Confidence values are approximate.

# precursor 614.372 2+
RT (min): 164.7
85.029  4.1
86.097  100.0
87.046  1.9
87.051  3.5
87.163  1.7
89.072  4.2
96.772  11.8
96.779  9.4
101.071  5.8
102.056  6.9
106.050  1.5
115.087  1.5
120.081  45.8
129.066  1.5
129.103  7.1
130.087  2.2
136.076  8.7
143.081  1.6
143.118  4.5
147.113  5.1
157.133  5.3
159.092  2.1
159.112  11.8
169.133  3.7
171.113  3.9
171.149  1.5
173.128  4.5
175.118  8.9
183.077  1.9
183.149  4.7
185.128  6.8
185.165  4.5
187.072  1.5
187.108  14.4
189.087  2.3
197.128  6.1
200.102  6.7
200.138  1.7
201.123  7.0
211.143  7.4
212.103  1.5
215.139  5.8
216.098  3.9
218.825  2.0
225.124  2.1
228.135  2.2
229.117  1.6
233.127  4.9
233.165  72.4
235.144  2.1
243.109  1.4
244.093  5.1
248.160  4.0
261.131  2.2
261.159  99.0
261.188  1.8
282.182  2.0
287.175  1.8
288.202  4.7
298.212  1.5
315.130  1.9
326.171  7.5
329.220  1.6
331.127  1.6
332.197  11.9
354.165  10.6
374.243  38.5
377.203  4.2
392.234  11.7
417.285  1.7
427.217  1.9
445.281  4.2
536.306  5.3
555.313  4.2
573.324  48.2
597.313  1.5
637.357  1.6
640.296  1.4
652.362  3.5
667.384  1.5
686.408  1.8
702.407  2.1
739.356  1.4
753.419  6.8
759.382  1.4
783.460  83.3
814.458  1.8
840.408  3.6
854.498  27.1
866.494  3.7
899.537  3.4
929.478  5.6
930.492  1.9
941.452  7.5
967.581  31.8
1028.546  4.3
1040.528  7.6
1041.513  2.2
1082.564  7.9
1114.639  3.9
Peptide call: IFLAPLPVETK [99%]
Matched intensity: 72%
Bonds covered: 8 of 10
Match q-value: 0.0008
Annotation: 86.097 = immonium L/I, 102.056 = immonium E, 120.081 = immonium F, 129.103 = y1-H2O+, 130.087 = y1-NH3+, 147.113 = y1+, 157.133 = int. LA-CO, 169.133 = int. PV-CO, 183.149 = int. PL-CO, 185.128 = int. LA, 197.128 = int. PV, 201.123 = int. VE-CO, 211.143 = int. PL, 229.117 = int. VE, 233.165 = a2+, 248.160 = y2+, 261.159 = b2+, 282.182 = int. LAP, 326.171 = int. PVE, 332.197 = int. FLA, 374.243 = b3+, 377.203 = y3+, 392.234 = y7++, 417.285 = a4+, 427.217 = int. PVET, 445.281 = b4+, 536.306 = int. PLPVE, 555.313 = y5-H2O+, 573.324 = y5+, 637.357 = int. PLPVET, 686.408 = y6+, 783.460 = y7+, 854.498 = y8+, 967.581 = y9+

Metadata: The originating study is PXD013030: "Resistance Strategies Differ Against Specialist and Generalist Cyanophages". Conditions of this sample: organism: Synechococcus; treatment: cyanophage infection. Protein cleavage by trypsin. Acquisition details: instrument Q Exactive, fragmentation HCD.